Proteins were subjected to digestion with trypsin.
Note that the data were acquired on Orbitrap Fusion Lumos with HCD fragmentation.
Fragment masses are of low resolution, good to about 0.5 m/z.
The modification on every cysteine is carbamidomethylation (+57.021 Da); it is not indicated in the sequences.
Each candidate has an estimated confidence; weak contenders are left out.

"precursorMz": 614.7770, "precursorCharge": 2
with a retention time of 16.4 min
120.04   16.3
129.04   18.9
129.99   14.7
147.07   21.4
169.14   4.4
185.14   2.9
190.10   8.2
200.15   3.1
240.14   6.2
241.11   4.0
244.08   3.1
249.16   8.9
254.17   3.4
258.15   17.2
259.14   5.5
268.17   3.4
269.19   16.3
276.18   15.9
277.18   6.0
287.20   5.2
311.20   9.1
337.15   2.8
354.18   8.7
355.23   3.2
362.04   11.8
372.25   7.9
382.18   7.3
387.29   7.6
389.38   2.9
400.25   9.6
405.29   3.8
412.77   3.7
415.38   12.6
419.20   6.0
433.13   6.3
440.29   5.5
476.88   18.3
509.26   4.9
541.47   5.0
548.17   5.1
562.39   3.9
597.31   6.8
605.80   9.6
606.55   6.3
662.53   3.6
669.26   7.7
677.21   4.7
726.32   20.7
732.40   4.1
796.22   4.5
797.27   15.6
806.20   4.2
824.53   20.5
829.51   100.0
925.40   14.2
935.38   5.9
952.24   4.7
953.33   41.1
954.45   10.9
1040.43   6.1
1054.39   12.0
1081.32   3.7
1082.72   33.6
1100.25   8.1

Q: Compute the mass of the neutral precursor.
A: Result 1227.539 Da; calc: (m/z − 1.00728) × 2.

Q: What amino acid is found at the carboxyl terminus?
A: Lysine, symbol K.

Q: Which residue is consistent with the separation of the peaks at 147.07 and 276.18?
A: Peak-to-peak difference 129.11; matches glutamate (E), residue mass 129.04.

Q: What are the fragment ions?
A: 147.07 (y1), 276.18 (y2), 405.29 (y3), 419.20 (y6 2+), 476.88 (y7 2+), 548.17 (b4), 824.53 (b6), 953.33 (b7), 1082.72 (b8), 129.04 (y1-H2O), 258.15 (y2-H2O), 387.29 (y3-H2O), 677.21 (b5-H2O), 249.16 (a2), 925.40 (a7), 1054.39 (a8), 605.80 (parent-H2O 2+), 954.45 (b7 iso1)

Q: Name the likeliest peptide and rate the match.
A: FEDRFEEEK (prob. 0.99)

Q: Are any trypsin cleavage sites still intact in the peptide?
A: 1 skipped, after R4.